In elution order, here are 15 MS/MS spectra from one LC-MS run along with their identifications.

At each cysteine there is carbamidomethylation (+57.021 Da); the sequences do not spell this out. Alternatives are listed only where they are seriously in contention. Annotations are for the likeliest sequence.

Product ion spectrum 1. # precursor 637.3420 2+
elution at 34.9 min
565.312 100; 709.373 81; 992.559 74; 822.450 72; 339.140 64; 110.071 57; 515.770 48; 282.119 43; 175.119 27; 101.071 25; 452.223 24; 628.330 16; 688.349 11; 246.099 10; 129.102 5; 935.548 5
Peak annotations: y1 = 175.119; y6 = 709.373; y7 = 822.450; y8 = 935.548; y9 = 992.559; b3 = 282.119; b4 = 339.140; b5 = 452.223; b6 = 565.312; prec-18^2 = 628.330; imm. Q = 101.071; imm. H = 110.071
Sequences that fit:
  GSHGLIAHTQPR (90%)
Mods: none | Share of listed intensity explained: 89% | From protein: RNA helicase (hrpA, Q88EC0) | Residues the ladder does not order: G1-H3, A7-P11

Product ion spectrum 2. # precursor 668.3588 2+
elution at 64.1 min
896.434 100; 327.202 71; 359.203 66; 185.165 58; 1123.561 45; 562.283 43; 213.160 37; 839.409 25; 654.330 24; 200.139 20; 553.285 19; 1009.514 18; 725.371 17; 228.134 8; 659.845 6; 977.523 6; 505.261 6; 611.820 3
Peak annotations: y3 = 359.203; y5 = 553.285; y6 = 654.330; y7 = 725.371; y8 = 839.409; y9 = 896.434; y10 = 1009.514; y10^2 = 505.261; y11 = 1123.561; y11^2 = 562.283; y12^2 = 611.820; b2 = 213.160; b3 = 327.202; b10 = 977.523; a2 = 185.165; prec-17^2 = 659.845; int. NL-28 = 200.139; int. NL = 228.134
Sequences that fit:
  LVNLGNATGHPSR (99%)
Mods: none | Share of listed intensity explained: 100% | From protein: Adenosylhomocysteinase (ahcY, A5WA09) | Residues the ladder does not order: G9-H10, P11-R13

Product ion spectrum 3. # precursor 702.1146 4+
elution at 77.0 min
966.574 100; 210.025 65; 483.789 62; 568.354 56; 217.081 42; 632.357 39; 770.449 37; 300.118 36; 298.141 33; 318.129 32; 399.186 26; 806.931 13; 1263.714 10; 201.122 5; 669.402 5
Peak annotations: y5 = 568.354; y6 = 669.402; y7 = 770.449; y9 = 966.574; y9^2 = 483.789; y12 = 1263.714; y12^2 = 632.357; b2 = 217.081; b3 = 318.129; b3-18 = 300.118; b4-18 = 399.186; int. TV = 201.122; int. PAE = 298.141
Sequences that fit:
  SETVLSNNDKPSAQAPAEPVTTPPAKR (90%)
Mods: none | Share of listed intensity explained: 86% | From protein: Uroporphyrin-III C-methyltransferase (PP_0188, Q88RE3) | Residues the ladder does not order: S1-E2, V4-A15, P16-E18, P19-V20, P23-R27

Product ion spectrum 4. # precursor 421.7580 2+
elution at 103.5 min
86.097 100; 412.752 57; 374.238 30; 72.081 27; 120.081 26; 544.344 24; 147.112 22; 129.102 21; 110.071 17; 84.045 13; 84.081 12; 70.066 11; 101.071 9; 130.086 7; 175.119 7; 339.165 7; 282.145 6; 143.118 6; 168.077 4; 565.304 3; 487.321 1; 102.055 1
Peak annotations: y1 = 147.112; y4 = 374.238; y5 = 487.321; y6 = 544.344; y1-18 = 129.102; y1-17 = 130.086; b2-18 = 168.077; b3-17 = 282.145; b4-17 = 339.165; b7-18 = 565.304; a1 = 101.071; prec-18^2 = 412.752; imm. Q-17 = 84.045; imm. K-17 = 84.081; imm. L/I = 86.097
Sequences that fit:
  QGLGIGGLK (99%)
Mods: none | Share of listed intensity explained: 77% | From protein: tRNA-specific 2-thiouridylase MnmA (mnmA, Q88FR9) | Residues the ladder does not order: Q1-L3, G6-L8

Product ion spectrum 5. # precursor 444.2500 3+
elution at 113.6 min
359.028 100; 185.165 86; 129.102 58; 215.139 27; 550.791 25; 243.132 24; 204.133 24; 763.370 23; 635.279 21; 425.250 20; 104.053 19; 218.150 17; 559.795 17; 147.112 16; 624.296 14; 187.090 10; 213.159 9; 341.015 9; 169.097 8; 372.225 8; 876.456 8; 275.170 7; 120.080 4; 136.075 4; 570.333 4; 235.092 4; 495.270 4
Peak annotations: y1 = 147.112; y2 = 204.133; y6 = 635.279; y7 = 763.370; y8 = 876.456; y9^2 = 495.270; y10^2 = 559.795; b2 = 213.159; y1-18 = 129.102; y10-18^2 = 550.791; a2 = 185.165; int. IE-28 = 215.139; int. IE = 243.132; imm. M = 104.053
Sequences that fit:
  VIELIKNEMGGK (99%)
Mods: none | Share of listed intensity explained: 63% | From protein: Enoyl-[acyl-carrier-protein] reductase [NADH] (fabV, Q88E33) | Residues the ladder does not order: V1-I2, N7-G10

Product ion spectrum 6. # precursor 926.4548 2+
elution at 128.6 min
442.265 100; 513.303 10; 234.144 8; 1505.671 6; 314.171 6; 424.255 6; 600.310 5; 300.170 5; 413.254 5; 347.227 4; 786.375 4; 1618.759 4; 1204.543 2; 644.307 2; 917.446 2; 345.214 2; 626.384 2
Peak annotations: y2 = 234.144; y3 = 347.227; b5 = 600.310; b7 = 786.375; b11 = 1204.543; b14 = 1505.671; b15 = 1618.759; b12-18^2 = 644.307; prec-18^2 = 917.446; int. AEL = 314.171
Sequences that fit:
  SRIQDADFAAETAELSK (90%)
Mods: none | Share of listed intensity explained: 25% | From protein: Flagellin (fliC, Q88ES5) | Residues the ladder does not order: S1-D5, A6-D7, F8-E11, T12-E14, S16-K17

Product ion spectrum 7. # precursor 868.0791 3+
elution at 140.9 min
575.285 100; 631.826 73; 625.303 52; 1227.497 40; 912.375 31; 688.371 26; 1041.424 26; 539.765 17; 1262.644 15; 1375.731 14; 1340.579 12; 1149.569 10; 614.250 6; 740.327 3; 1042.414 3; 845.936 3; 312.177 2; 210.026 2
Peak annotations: y2 = 312.177; y5 = 625.303; y6 = 740.327; y8 = 912.375; y9 = 1041.424; y10 = 1227.497; y10^2 = 614.250; y11 = 1340.579; b9^2 = 539.765; b10 = 1149.569; b10^2 = 575.285; b11 = 1262.644; b11^2 = 631.826; b12 = 1375.731; b12^2 = 688.371; b14^2 = 845.936
Sequences that fit:
  HLEERGDQLAIIWEGDDPSEHR (90%)
Mods: none | Share of listed intensity explained: 99% | From protein: Acetyl-coenzyme A synthetase 1 (acsA1, Q88EH6) | Residues the ladder does not order: H1-L9, G15-D16, P18-E20, H21-R22

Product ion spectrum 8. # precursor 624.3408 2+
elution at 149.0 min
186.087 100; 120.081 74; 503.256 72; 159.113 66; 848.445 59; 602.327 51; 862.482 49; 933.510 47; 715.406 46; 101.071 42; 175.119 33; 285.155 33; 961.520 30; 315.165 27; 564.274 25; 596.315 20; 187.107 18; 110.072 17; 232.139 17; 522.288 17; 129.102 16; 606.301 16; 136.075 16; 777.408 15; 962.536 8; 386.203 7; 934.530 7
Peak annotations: y1 = 175.119; y5 = 503.256; y6 = 602.327; y7 = 715.406; y8 = 862.482; y9 = 933.510; b2 = 187.107; b3 = 315.165; b4 = 386.203; y10-18^2 = 522.288; a2 = 159.113; imm. Q = 101.071; imm. F = 120.081
Sequences that fit:
  SVQAFLVGGVDR (99%)
Mods: none | Share of listed intensity explained: 59% | From protein: CheV-like chemotaxis protein (PP_2128, Q88L09) | Residues the ladder does not order: S1-V2, G8-D11

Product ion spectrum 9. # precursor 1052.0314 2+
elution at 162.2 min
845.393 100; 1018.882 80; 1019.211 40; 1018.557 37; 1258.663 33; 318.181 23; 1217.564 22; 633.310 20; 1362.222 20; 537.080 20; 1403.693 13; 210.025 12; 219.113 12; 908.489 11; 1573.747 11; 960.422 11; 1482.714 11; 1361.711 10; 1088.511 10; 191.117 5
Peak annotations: y5 = 633.310; y7 = 845.393; y8 = 960.422; y9 = 1088.511; y10 = 1217.564; y13 = 1573.747; b3 = 318.181; b11 = 1258.663
Sequences that fit:
  LGFLVEQVEKDPDNALCR (90%)
Mods: only the fixed ones | Share of listed intensity explained: 46% | From protein: Dehydrogenase subunit (PP_1661, Q88MB3) | Residues the ladder does not order: L1-F3, L4-V5, E6-V8, P12-D13, N14-R18

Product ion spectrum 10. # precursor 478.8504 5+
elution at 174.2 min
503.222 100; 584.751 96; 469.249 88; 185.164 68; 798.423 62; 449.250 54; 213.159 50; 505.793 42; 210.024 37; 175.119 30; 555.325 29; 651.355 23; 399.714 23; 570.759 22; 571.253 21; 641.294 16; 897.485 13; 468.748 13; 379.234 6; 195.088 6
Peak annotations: y5 = 651.355; y6 = 798.423; y6^2 = 399.714; y7 = 897.485; y7^2 = 449.250; y8^2 = 505.793; y9^2 = 555.325; b2 = 195.088; b9^2 = 503.222; b10^2 = 584.751; b11^2 = 641.294; int. IV-28 = 185.164; int. IV = 213.159
Sequences that fit:
  GHKEEHATDYIVLVFNAYRK (90%)
Mods: none | Share of listed intensity explained: 73% | From protein: Uncharacterized protein (PP_5439, A0A140FVY3) | Residues the ladder does not order: G1-H2, K3-D9, N16-K20

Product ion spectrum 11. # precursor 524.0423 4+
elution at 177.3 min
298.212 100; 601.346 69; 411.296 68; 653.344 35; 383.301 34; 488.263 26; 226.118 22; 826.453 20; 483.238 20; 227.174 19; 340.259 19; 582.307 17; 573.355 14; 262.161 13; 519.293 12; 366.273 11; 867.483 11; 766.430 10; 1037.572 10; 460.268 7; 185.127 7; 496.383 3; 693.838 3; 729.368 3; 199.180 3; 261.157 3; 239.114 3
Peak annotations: y4 = 483.238; y5 = 582.307; y6 = 653.344; y7 = 766.430; y8 = 867.483; y10 = 1037.572; y10^2 = 519.293; b4 = 488.263; b5 = 601.346; b7 = 826.453; a4 = 460.268; a5 = 573.355; int. IA = 185.127; int. IL-28 = 199.180; int. PQ = 226.118; int. IL = 227.174
Sequences that fit:
  RSMILPQMVGLTIAVHNGR (99%)
Mods: none | Share of listed intensity explained: 54% | From protein: Small ribosomal subunit protein uS19 (rpsS, Q88QN1) | Residues the ladder does not order: R1-I4, P6-Q7, M8-V9, G10-L11, H16-R19

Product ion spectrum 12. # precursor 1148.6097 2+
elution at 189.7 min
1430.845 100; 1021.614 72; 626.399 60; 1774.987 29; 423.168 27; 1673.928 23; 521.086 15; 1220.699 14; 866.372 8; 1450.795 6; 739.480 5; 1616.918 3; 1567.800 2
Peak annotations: y5 = 626.399; y6 = 739.480; y9 = 1021.614; y11 = 1220.699; y13 = 1430.845; y15 = 1616.918; y16 = 1673.928; y17 = 1774.987; b3 = 423.168; b8 = 866.372
Sequences that fit:
  YVCVTGGEPLAQPNALPLLQR (90%)
Mods: only the fixed ones | Share of listed intensity explained: 94% | From protein: 7-carboxy-7-deazaguanine synthase (queE, Q88NI4) | Residues the ladder does not order: Y1-C3, G7-E8, P9-L10, A11-Q12, P13-A15, P17-R21

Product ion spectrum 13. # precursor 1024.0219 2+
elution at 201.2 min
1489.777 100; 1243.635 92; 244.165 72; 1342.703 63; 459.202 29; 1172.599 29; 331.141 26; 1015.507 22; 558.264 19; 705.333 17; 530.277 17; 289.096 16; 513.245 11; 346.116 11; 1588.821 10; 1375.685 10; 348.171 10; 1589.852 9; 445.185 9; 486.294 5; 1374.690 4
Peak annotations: y2 = 244.165; y4 = 486.294; y10 = 1172.599; y11 = 1243.635; y12 = 1342.703; y13 = 1489.777; y14 = 1588.821; b3 = 331.141; b4 = 459.202; b5 = 558.264; b6 = 705.333; prec-17^2 = 1015.507; int. CQ = 289.096; int. GCQ = 346.116; int. GCQV = 445.185
Sequences that fit:
  LGCQVFVADEDLTIEIPK (90%)
Mods: only the fixed ones | Share of listed intensity explained: 90% | From protein: 2Fe-2S ferredoxin (fdx, Q88PK3) | Residues the ladder does not order: L1-C3, D9-I14, E15-I16, P17-K18

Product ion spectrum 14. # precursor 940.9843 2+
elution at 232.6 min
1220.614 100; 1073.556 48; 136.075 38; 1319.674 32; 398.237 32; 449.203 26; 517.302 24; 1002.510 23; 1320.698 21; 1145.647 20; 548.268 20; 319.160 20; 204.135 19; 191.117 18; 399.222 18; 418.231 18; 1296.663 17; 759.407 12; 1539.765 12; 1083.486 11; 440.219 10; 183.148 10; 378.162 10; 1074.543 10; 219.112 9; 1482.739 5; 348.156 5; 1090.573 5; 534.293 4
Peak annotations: y2 = 204.135; y3 = 319.160; y4 = 418.231; y5 = 517.302; y9 = 1002.510; y10 = 1073.556; y11 = 1220.614; y12 = 1319.674; y13 = 1482.739; b4 = 399.222; int. FA-28 = 191.117; int. FA = 219.112; int. GIDY = 449.203; imm. Y = 136.075
Sequences that fit:
  LGIDYVFANELEVVDGK (99%)
Mods: none | Share of listed intensity explained: 67% | From protein: Phosphoserine phosphatase (serB, Q88DB8) | Residues the ladder does not order: L1-D4, N9-E12, G16-K17

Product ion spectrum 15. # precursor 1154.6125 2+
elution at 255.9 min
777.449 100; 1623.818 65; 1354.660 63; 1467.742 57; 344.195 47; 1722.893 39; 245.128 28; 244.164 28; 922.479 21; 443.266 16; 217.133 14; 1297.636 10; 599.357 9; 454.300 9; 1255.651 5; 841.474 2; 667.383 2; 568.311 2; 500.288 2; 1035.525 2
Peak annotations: y2 = 244.164; y4 = 454.300; y7 = 777.449; y12 = 1297.636; y13 = 1354.660; y14 = 1467.742; y16 = 1623.818; y17 = 1722.893; b8 = 841.474; b5-18 = 568.311; b6-18 = 667.383; b12-18 = 1255.651; int. PF-28 = 217.133; int. PF = 245.128; int. PFV = 344.195; int. PFVV = 443.266; int. PFVVG = 500.288
Sequences that fit:
  ELPFVVGVLGDFSGNPPEPLPK (90%)
Mods: none | Share of listed intensity explained: 94% | From protein: Type VI secretion protein (PP_3100, Q88I99) | Residues the ladder does not order: E1-V5, G7-V8, D11-N15, P16-E18, P19-L20, P21-K22

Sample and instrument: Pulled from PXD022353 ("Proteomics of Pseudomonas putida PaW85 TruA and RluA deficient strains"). The origin of the sample is Pseudomonas putida KT2440. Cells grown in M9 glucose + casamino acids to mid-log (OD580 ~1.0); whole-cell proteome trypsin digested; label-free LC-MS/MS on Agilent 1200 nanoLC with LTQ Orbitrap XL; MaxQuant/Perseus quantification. Sample details: strain: PaW85 (KT2440 isogenic); material: whole cells; genotype: truA deletion; medium: M9 glucose + casamino acids; time: mid-log phase. Cleaved with trypsin. Instrument of acquisition: LTQ Orbitrap XL.